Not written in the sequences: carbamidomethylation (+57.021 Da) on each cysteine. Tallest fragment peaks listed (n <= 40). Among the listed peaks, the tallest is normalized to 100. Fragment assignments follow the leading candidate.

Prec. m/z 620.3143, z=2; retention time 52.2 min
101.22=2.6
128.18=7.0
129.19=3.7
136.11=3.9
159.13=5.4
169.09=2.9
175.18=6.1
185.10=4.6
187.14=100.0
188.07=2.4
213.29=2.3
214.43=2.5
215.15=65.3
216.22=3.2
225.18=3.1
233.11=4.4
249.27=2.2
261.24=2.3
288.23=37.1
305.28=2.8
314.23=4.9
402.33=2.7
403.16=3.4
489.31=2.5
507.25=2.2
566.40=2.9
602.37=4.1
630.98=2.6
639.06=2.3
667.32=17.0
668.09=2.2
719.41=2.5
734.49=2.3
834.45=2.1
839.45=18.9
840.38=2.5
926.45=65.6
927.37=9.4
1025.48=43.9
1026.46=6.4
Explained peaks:
y1 +R: 175.18
y2 +L: 288.23
y3 +D: 403.16
y4 +Y: 566.40
y5 +T: 667.32
y7 +GD: 839.45
y8 +S: 926.45
y9 +V: 1025.48
b2 +TL: 215.15
b3 +V: 314.23
a2: 187.14
Y immonium: 136.11
y7+i: 840.38
y8+i: 927.37
y9+i: 1026.46
Sequence: TLVSGDTYDLR - high
Formula: C53H86N14O20
Intensity explained: 83%
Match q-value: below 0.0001
Observed mass: 1238.614 Da
Stretches of unproven order: T1-L2, G5-D6

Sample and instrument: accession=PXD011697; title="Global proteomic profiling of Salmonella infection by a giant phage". Derived from Salmonella phage SPN3US. The sample: material: cells; medium: M9CA medium with glucose. Protein cleavage by trypsin. Instrument = Orbitrap Fusion Lumos. The fragment scans are low resolution (about ±0.5 m/z).